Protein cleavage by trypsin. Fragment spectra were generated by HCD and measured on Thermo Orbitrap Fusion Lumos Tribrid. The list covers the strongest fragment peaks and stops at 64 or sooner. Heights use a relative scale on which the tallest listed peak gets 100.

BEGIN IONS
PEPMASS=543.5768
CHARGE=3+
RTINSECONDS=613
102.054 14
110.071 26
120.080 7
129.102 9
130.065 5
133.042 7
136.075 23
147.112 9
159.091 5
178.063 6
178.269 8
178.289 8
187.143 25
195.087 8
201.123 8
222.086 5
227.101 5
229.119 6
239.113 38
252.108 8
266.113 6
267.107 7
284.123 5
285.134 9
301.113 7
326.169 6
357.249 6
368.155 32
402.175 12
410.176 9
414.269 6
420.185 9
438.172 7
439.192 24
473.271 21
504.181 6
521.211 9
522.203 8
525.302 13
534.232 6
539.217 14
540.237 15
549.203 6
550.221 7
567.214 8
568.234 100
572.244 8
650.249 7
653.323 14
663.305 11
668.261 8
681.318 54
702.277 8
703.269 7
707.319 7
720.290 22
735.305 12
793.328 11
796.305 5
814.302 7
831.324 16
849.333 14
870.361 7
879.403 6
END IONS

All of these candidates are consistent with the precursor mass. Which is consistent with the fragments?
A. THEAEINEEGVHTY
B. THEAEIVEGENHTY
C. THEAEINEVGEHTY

B

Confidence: firm
Explained peaks: 420.185 = y3 | 534.232 = y4 | 720.290 = y6 | 849.333 = y7 | 239.113 = b2 | 368.155 = b3 | 439.192 = b4 | 568.234 = b5 | 681.318 = b6 | 402.175 = y3-H2O | 702.277 = y6-H2O | 703.269 = y6-NH3 | 831.324 = y7-H2O | 550.221 = b5-H2O | 663.305 = b6-H2O | 540.237 = a5 | 653.323 = a6 | 201.123 = internal-VE-CO | 229.119 = internal-VE | 252.108 = internal-NH | 267.107 = internal-HE | 301.113 = internal-GEN | 438.172 = internal-GENH | 102.054 = imm E | 110.071 = imm H | 136.075 = imm Y